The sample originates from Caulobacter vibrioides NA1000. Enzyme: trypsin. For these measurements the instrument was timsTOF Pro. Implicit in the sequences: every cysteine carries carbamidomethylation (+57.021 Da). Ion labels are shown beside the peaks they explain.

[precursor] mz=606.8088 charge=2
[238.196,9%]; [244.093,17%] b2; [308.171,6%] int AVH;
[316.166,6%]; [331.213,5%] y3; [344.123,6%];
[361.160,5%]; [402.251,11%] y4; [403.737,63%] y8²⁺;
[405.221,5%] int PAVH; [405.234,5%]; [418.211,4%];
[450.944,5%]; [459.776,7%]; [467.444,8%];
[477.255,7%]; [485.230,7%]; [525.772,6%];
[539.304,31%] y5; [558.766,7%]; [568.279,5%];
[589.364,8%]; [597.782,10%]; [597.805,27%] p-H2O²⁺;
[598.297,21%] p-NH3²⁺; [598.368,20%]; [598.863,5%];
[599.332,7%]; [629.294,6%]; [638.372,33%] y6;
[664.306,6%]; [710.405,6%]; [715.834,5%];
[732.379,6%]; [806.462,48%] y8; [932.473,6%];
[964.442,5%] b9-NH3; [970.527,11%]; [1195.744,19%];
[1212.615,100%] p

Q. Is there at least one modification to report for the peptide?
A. No reportable modification.

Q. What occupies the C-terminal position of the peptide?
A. Arginine, written R.

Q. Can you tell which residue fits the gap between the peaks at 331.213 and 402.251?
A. The residue mass of alanine (A) is 71.037, which matches the gap of 71.038.

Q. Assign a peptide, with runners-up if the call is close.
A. ENYPAVHAVGR
Confidence in the match: 0.99